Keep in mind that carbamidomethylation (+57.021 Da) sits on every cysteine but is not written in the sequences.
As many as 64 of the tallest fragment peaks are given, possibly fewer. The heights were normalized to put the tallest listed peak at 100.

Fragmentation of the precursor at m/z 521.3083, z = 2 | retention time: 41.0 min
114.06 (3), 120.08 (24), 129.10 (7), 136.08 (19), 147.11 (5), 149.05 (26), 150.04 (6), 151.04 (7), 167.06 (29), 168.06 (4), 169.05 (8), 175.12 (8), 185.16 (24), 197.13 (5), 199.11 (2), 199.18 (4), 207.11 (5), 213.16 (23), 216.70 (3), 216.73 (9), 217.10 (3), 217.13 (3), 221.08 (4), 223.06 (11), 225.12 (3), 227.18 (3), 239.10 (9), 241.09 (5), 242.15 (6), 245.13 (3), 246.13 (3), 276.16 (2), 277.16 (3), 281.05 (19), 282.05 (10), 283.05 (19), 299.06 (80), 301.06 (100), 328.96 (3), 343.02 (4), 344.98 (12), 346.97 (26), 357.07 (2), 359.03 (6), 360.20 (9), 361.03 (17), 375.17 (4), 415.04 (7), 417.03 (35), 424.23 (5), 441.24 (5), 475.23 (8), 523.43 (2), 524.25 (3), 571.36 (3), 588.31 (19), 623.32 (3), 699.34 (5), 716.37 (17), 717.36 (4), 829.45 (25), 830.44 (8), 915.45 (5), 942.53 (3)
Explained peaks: 175.12 y1; 360.20 y3; 475.23 y4; 588.31 y5; 716.37 y6; 829.45 y7; 213.16 b2; 699.34 y6-NH3; 185.16 a2
Shortlist:
1) IVLQIDNAR [moderate, 75%]
2) VILQIDNAR [very low, 5%]
3) VLLQIDNAR [very low, 5%]

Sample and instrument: This one is from Homo sapiens. Digestion protease: trypsin. Spectra were recorded on Q Exactive using HCD fragmentation.